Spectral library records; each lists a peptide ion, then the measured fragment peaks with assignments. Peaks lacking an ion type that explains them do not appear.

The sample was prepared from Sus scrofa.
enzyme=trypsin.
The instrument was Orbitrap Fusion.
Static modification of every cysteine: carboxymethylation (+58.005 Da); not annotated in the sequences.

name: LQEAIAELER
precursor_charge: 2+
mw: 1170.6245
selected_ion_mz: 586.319
m_z: [175.12,214.15,225.12,242.15,371.19,417.25,442.23,520.77,546.29,617.33,730.41,801.45,912.47,930.49,1041.52]
rel_int: [18,6,22,49,12,9,6,16,14,45,24,38,4,100,9]
ann: ["y1","a2","b2-NH3","b2","b3","y3","b4","y9-H2O++","y4","y5","y6","y7","y8-H2O","y8","y9-NH3"]
Confidence: 99%

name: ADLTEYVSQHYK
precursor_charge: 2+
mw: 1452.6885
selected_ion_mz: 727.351
m_z: [129.10,130.09,136.08,147.11,187.07,187.11,187.15,197.13,215.14,231.10,300.16,310.18,383.19,394.16,401.20,447.24,512.24,530.25,558.27,577.78,634.32,662.33,675.30,693.31,718.35,761.39,924.46,1035.49,1053.50,1154.55,1267.64]
rel_int: [15,8,8,12,10,8,7,9,11,13,18,17,20,8,20,25,18,14,9,31,27,61,9,9,35,59,100,13,69,59,7]
ann: ["y1-H2O","y1-NH3","immonium Y","y1","b2","internal VS","internal LT-CO","internal LT-H2O","internal LT","internal TE","b3","y2","b4-H2O","internal TEY","b4","y3","b5-H2O","b5","y4-NH3","y9++","y10++","y5","b6-H2O","b6","prec-H2O++","y6","y7","y8-H2O","y8","y9","y10"]
Confidence: 99%

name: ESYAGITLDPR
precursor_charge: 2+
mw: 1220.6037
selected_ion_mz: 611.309
m_z: [136.08,158.09,175.12,189.09,199.07,207.11,215.14,217.08,223.11,235.11,242.15,251.10,254.16,255.15,272.17,292.13,330.17,362.14,380.15,433.18,490.20,500.29,508.21,601.34,704.33,714.42,771.45,842.49,1005.55]
rel_int: [34,1,8,2,6,2,3,5,2,2,3,2,1,4,100,3,1,12,3,6,6,2,2,13,2,5,24,15,3]
ann: ["immonium Y","y1-NH3","y1","a2","b2-H2O","internal YA-CO","internal IT","b2","internal SY-CO","internal YA","internal AGI","internal SY","y2-H2O","y2-NH3","y2","internal YAG","internal TLD","b3-H2O","b3","b4-H2O","b5-H2O","y4","b5","y5","b7-H2O","y6","y7","y8","y9"]
Confidence: 99%